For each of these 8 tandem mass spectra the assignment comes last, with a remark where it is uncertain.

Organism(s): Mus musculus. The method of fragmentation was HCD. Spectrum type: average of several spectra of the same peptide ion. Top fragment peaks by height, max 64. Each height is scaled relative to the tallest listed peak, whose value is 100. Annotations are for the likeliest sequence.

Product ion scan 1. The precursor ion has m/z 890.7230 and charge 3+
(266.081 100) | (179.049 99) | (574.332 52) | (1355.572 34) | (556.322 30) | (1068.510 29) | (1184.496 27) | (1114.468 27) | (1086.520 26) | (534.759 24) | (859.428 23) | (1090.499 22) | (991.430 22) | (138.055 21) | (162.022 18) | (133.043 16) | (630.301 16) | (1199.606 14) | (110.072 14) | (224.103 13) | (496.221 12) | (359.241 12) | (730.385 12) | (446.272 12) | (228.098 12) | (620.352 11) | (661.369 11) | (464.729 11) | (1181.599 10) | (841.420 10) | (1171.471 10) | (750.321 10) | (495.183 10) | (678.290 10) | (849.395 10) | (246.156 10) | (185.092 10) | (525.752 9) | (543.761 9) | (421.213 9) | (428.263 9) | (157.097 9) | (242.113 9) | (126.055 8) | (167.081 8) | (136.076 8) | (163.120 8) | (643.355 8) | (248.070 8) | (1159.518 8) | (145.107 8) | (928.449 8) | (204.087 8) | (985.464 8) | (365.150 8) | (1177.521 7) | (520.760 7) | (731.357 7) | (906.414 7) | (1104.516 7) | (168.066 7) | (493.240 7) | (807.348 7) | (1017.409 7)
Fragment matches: 179.049 [y1 +C[+57.0215]], 266.081 [y2 +S], 365.150 [y3 +V], 1017.409 [y9], 1114.468 [y10 +P], 1355.572 [y13 +PSG], 678.290 [y13++], 246.156 [b1 +[+144.1021]-T], 359.241 [b2 +L], 446.272 [b3 +S], 574.332 [b4 +Q], 661.369 [b5 +S], 248.070 [y2-H2O], 428.263 [b3-H2O], 556.322 [b4-H2O], 643.355 [b5-H2O], 730.385 [b6-H3PO4], 859.428 [b7-H3PO4], 1184.496 [b10-H2O], 157.097 [internal-PS-CO], 167.081 [internal-PS-H2O], 185.092 [internal-PS], 224.103 [internal-PSG-H2O], 242.113 [internal-PSG], 493.240 [internal-PSGPPG], 110.072 [immonium H], 133.043 [immonium C(cam)], 145.107 [cleaved tag]
Best match: [+144.1021]-TLSQSS[+79.9663]ESGTLPSGPPGHTMEVSC[+57.0215]
Probability: 0.60
Other contenders: [+144.1021]-TLSQSSES[+79.9663]GTLPSGPPGHTMEVSC[+57.0215] - 0.30; [+144.1021]-TLSQS[+79.9663]SESGTLPSGPPGHTMEVSC[+57.0215] - 0.05
These differ only in where the modification sits.

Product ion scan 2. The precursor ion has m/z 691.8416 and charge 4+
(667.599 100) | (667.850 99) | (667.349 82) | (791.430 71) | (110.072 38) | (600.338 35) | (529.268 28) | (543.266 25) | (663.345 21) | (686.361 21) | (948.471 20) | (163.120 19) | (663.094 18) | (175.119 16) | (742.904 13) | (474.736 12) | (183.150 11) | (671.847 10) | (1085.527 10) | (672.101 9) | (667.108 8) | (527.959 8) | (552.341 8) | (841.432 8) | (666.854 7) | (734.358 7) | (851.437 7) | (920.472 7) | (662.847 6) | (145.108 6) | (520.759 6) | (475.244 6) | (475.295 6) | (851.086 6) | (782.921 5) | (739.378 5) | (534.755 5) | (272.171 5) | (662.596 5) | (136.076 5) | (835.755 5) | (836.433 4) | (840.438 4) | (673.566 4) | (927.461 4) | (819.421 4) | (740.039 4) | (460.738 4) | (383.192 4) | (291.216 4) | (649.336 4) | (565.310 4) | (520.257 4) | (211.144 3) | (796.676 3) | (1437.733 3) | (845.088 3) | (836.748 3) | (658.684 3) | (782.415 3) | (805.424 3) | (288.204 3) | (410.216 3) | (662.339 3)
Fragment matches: 175.119 [y1 +R], 288.204 [y2 +I], 840.438 [y6], 927.461 [y7 +S], 600.338 [y8++ +K[+144.1021]], 686.361 [y10++ +GD], 742.904 [y11++ +I], 791.430 [y12++ +P], 527.959 [y12+++], 649.336 [y9-NH3++], 782.921 [y12-NH3++], 819.421 [b6-H3PO4], 410.216 [b6-H3PO4++], 948.471 [b7-H3PO4], 474.736 [b7-H3PO4++], 1085.527 [b8-H3PO4], 543.266 [b8-H3PO4++], 734.358 [b12-H3PO4++], 667.349 [p-H3PO4++++], 183.150 [internal-PI-CO], 211.144 [internal-PI], 383.192 [internal-PIGD], 110.072 [immonium H], 136.076 [immonium Y], 145.108 [cleaved tag], 475.244 [b7-H3PO4++ isotope], 667.599 [p-H3PO4++++ isotope], 667.850 [p-H3PO4++++ 2nd isotope]
Best match: [+144.1021]-TRYGS[+79.9663]QEHPIGDK[+144.1021]SFQNYIR
Probability: 0.50
Other contenders: [+144.1021]-T[+79.9663]RYGSQEHPIGDK[+144.1021]SFQNYIR - 0.50
These differ only in where the modification sits.

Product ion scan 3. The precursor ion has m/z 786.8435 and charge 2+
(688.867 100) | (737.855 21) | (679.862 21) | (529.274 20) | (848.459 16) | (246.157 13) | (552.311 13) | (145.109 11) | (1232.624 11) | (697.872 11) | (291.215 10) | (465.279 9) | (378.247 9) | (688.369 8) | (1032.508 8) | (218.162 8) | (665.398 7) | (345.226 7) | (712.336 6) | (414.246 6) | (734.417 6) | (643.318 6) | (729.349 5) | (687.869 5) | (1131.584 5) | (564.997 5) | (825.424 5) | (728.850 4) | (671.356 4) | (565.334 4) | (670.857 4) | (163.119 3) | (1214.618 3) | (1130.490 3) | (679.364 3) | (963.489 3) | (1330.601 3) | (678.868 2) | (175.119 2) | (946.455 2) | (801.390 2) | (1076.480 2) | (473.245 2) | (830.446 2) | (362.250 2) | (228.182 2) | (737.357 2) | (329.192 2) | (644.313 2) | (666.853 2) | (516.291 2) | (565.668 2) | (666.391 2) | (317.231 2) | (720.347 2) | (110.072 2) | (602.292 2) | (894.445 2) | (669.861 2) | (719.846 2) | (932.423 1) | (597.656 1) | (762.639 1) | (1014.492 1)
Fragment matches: 291.215 [y1 +K[+144.1021]], 378.247 [y2 +S], 465.279 [y3 +S], 552.311 [y4 +S], 665.398 [y5 +L], 246.157 [b1 +[+144.1021]-T], 345.226 [b2 +V], 734.417 [y6-H3PO4], 848.459 [y7-H3PO4], 963.489 [y8-H3PO4], 1130.490 [y9-H3PO4], 414.246 [b3-H3PO4], 529.274 [b4-H3PO4], 643.318 [b5-H3PO4], 218.162 [a1], 317.231 [a2], 737.855 [p-H3PO4++], 145.109 [cleaved tag], 644.313 [b5-H3PO4 isotope], 666.391 [y5 isotope]
Best match: [+144.1021]-TVS[+79.9663]DNS[+79.9663]LSSSK[+144.1021]
Probability: 0.99

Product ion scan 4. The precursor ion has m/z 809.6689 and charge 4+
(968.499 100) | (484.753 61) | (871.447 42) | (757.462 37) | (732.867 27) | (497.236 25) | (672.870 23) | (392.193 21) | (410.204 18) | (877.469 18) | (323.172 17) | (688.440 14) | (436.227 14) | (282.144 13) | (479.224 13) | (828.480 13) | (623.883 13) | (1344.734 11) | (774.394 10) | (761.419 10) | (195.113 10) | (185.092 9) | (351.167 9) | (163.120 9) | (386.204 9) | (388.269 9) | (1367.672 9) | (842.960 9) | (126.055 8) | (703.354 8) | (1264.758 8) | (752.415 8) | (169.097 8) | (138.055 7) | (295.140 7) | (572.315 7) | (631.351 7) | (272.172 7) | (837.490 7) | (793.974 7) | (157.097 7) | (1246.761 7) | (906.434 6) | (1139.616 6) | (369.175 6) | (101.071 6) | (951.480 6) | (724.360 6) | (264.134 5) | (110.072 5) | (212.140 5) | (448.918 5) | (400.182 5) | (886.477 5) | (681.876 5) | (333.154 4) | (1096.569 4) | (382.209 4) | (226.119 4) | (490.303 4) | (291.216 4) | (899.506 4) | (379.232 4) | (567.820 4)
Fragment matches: 272.172 [y2 +PR], 572.315 [y5 +TQA], 703.354 [y6 +M], 774.394 [y7 +A], 871.447 [y8 +P], 436.227 [y8++], 968.499 [y9 +P], 484.753 [y9++], 1367.672 [y13], 732.867 [y14++ +P], 688.440 [b3 +[+144.1021]-RK[+144.1021]D], 631.351 [b8++], 681.876 [b9++ +T], 842.960 [b12++ +PPQ], 886.477 [b13++ +S], 951.480 [y9-NH3], 724.360 [y14-NH3++], 757.462 [b4-H3PO4], 379.232 [b4-H3PO4++], 1264.758 [b9-H3PO4], 1344.734 [b9-H2O], 672.870 [b9-H2O++], 793.974 [b12-H3PO4++], 837.490 [b13-H3PO4++], 877.469 [b13-H2O++], 157.097 [internal-SP-CO], 169.097 [internal-PA], 185.092 [internal-SP], 195.113 [internal-PP], 226.119 [internal-PQ], 264.134 [internal-SPP-H2O], 282.144 [internal-SPP], 323.172 [internal-PPQ], 369.175 [internal-SPPS], 400.182 [internal-PSSQ], 410.204 [internal-PPQS], 497.236 [internal-PPSSQ], 101.071 [immonium Q]
Best match: [+144.1021]-RK[+144.1021]DS[+79.9663]PPLVTPPQSPPSSQPPAMTQAPR
Probability: 0.99

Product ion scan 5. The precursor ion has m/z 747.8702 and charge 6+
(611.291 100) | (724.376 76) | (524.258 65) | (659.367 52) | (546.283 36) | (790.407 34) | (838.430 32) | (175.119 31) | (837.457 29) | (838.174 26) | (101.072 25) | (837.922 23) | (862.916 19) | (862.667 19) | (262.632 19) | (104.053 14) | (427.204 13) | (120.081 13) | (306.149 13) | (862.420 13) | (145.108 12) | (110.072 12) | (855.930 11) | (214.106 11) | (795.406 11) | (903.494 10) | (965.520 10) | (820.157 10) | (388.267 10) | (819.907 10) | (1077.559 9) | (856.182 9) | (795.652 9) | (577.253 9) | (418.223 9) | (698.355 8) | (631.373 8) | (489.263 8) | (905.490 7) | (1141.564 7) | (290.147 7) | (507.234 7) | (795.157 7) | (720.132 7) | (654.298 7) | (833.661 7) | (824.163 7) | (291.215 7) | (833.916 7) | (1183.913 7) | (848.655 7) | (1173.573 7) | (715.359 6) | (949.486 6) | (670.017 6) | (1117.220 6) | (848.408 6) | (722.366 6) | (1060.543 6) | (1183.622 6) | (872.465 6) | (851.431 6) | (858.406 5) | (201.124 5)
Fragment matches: 175.119 [y1 +R], 290.147 [y2 +D], 427.204 [y3 +H], 214.106 [y3++], 524.258 [y4 +P], 262.632 [y4++], 611.291 [y5 +S], 306.149 [y5++], 724.376 [y6 +I], 837.457 [y7 +I], 965.520 [y8 +Q], 418.223 [b2 +[+144.1021]-LC[+57.0215]], 489.263 [b3 +A], 546.283 [b4 +G], 659.367 [b5 +I], 790.407 [b6 +M], 903.494 [b7 +I], 507.234 [y4-NH3], 698.355 [b12-H3PO4++], 631.373 [a5], 201.124 [internal-IS], 101.072 [immonium Q], 104.053 [immonium M], 110.072 [immonium H], 145.108 [cleaved tag]
Best match: [+144.1021]-LC[+57.0215]AGIMITAS[+79.9663]HNPK[+144.1021]QDNGYK[+144.1021]VYWDNGAQIISPHDR
Probability: 0.55
Other contenders: [+144.1021]-LC[+57.0215]AGIMIT[+79.9663]ASHNPK[+144.1021]QDNGYK[+144.1021]VYWDNGAQIISPHDR - 0.30
These differ only in where the modification sits.

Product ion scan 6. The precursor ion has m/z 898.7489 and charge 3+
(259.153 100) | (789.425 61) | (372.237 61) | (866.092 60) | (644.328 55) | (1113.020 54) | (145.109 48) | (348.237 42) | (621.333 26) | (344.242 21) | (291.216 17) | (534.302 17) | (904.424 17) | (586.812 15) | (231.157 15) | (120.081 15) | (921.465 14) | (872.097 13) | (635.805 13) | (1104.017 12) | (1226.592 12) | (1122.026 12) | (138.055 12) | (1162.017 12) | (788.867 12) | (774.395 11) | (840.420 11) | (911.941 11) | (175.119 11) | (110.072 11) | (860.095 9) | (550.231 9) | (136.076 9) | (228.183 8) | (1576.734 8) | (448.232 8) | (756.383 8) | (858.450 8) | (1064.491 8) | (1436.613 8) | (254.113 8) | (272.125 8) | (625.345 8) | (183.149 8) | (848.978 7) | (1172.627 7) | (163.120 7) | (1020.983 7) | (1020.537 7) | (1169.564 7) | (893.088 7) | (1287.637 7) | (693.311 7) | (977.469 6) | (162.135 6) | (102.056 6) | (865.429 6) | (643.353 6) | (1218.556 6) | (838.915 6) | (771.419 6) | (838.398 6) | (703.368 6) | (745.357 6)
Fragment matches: 291.216 [y1 +K[+144.1021]], 348.237 [y2 +G], 534.302 [y4 +GE], 621.333 [y5 +S], 789.425 [y7 +PA], 635.805 [y11++], 693.311 [y12++ +D], 1162.017 [y21++], 1218.556 [y22++ +L], 259.153 [b1 +[+144.1021]-N], 372.237 [b2 +L], 643.353 [b5 +PSS], 774.395 [b6 +M], 921.465 [b7 +F], 1020.537 [b8 +V], 771.419 [y7-H2O], 858.450 [y8-H3PO4], 1172.627 [y11-H3PO4], 586.812 [y11-H3PO4++], 1287.637 [y12-H3PO4], 644.328 [y12-H3PO4++], 745.357 [y14-H3PO4++], 1576.734 [y15-H3PO4], 788.867 [y15-H3PO4++], 838.398 [y16-H3PO4++], 911.941 [y17-H3PO4++], 977.469 [y18-H3PO4++], 1020.983 [y19-H3PO4++], 1064.491 [y20-H3PO4++], 1113.020 [y21-H3PO4++], 1169.564 [y22-H3PO4++], 625.345 [b5-H2O], 756.383 [b6-H2O], 231.157 [a1], 344.242 [a2], 866.092 [p-H3PO4+++], 254.113 [internal-PSS-H2O], 272.125 [internal-PSS], 550.231 [internal-PSSMF], 102.056 [immonium E], 120.081 [immonium F], 145.109 [cleaved tag]
Best match: [+144.1021]-NLPSSMFVSSDDASRS[+79.9663]PASGEGK[+144.1021]
Probability: 0.95
Other contenders: [+144.1021]-NLPSSMFVSSDDAS[+79.9663]RSPASGEGK[+144.1021] - 0.05
These differ only in where the modification sits.

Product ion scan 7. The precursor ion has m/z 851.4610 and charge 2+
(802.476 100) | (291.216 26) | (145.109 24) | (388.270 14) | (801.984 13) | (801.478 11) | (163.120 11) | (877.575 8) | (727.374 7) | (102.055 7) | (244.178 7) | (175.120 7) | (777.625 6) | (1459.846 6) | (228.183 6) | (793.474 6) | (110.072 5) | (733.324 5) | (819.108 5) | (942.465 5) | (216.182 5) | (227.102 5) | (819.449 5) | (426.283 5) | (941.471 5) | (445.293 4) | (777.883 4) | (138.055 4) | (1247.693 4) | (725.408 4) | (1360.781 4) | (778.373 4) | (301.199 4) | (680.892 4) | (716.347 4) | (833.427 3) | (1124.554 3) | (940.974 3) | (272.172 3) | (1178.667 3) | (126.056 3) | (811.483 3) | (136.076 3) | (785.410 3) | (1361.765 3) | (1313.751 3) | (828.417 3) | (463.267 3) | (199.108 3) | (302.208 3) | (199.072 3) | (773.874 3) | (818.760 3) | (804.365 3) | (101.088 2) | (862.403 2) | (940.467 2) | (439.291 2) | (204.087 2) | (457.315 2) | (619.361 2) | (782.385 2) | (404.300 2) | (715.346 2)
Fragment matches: 291.216 [y1 +K[+144.1021]], 404.300 [y2 +I], 877.575 [y5 +K[+144.1021]SN], 439.291 [y5++], 1178.667 [y8 +GED], 244.178 [b1 +[+144.1021]-V], 1247.693 [y9-H3PO4], 1360.781 [y10-H3PO4], 680.892 [y10-H3PO4++], 426.283 [b3-H3PO4], 727.374 [b6-H3PO4], 216.182 [a1], 802.476 [p-H3PO4++], 102.055 [immonium E], 145.109 [cleaved tag], 1361.765 [y10-H3PO4 isotope]
Best match: [+144.1021]-VLS[+79.9663]GEDK[+144.1021]SNIK[+144.1021]
Probability: 0.99

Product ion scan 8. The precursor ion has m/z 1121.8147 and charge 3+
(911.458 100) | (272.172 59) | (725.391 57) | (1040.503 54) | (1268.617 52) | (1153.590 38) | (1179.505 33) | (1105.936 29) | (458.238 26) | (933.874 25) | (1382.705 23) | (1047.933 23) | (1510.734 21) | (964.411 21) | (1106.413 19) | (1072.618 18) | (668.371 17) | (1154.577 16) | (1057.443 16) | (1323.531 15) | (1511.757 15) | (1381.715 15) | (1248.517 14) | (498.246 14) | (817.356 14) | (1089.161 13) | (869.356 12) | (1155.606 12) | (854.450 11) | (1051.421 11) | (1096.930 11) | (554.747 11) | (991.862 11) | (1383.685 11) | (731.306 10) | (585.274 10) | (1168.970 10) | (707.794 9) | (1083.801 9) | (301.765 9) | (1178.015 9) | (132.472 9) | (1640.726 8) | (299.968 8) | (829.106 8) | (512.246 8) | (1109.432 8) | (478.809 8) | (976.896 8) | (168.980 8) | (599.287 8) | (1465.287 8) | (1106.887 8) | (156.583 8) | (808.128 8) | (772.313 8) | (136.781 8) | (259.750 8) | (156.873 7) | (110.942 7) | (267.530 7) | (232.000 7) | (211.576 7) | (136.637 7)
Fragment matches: 272.172 [y2 +PR], 458.238 [y4 +GE], 668.371 [y6 +PL], 725.391 [y7 +G], 854.450 [y8 +E], 911.458 [y9 +G], 1040.503 [y10 +E], 1153.590 [y11 +L], 1268.617 [y12 +D], 1381.715 [y13 +L], 1510.734 [y14 +E], 498.246 [b3 +[+144.1021]-SEH], 585.274 [b4 +S], 964.411 [b7 +YSE], 1051.421 [b8 +S], 554.747 [b9++ +G], 1179.505 [b10 +A], 1323.531 [b12 +SG], 991.862 [b17++], 1105.936 [b19++ +LD], 512.246 [y10-NH3++], 817.356 [b6-H2O], 1248.517 [b11-H2O], 1096.930 [b19-H2O++], 1178.015 [b21-H3PO4++], 1089.161 [p-H3PO4+++], 1154.577 [y11 isotope], 1382.705 [y13 isotope], 1511.757 [y14 isotope]
Best match: [+144.1021]-SEHSYSESGASGSS[+79.9663]FEELDLEGEGPLGEPR
Probability: 0.40
Other contenders: [+144.1021]-SEHSYSESGASGS[+79.9663]SFEELDLEGEGPLGEPR - 0.35; [+144.1021]-SEHSYSESGAS[+79.9663]GSSFEELDLEGEGPLGEPR - 0.20
These differ only in where the modification sits.